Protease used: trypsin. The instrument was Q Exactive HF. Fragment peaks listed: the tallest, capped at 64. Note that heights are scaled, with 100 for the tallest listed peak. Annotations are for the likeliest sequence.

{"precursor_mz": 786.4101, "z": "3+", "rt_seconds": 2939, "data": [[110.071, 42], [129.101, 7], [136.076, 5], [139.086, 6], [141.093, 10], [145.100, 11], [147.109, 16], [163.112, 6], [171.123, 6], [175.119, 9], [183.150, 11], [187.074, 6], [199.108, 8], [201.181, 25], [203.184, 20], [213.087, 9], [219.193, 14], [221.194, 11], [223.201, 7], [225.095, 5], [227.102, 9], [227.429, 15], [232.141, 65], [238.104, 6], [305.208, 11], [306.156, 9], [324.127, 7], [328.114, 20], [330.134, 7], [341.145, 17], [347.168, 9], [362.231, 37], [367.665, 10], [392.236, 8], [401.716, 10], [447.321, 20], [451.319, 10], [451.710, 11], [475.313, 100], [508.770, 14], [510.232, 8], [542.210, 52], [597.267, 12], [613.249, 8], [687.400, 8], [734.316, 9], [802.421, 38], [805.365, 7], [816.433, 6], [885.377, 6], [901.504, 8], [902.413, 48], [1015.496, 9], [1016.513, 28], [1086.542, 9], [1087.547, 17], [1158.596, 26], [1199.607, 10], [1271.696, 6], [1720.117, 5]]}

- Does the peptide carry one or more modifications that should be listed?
  Yes - an iTRAQ 8-plex tag on the N-terminus and deamidation on N18.

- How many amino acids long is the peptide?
  It contains 20 residues.

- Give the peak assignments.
  m/z 110.071: imm H
m/z 136.076: imm Y
m/z 175.119: y1
m/z 213.087: int. PD
m/z 232.141: y2
m/z 306.156: int. PAH
m/z 328.114: int. PDD
m/z 347.168: y3
m/z 362.231: b1
m/z 367.665: y6²⁺
m/z 447.321: a2
m/z 451.710: y8²⁺
m/z 475.313: b2
m/z 510.232: y4
m/z 542.210: int. PDDVD
m/z 597.267: y5
m/z 613.249: int. PDDVDA
m/z 687.400: b4
m/z 734.316: y6
m/z 802.421: b5
m/z 805.365: y7
m/z 885.377: y8-NH3
m/z 901.504: b6
m/z 902.413: y8
m/z 1015.496: y9
m/z 1016.513: b7
m/z 1086.542: y10
m/z 1087.547: b8
m/z 1158.596: b9
m/z 1199.607: y11
m/z 1271.696: b10

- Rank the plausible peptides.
  (itraq8)-GIPDDVDAALALPAHSYN(deam)GR
Estimated confidence: highly likely

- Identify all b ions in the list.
  b1, b2, b4, b5, b6, b7, b8, b9 and b10.

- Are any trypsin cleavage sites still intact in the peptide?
  None present.

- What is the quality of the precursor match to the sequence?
  The deviation from the calculated m/z of 786.4061 is +5.0 ppm.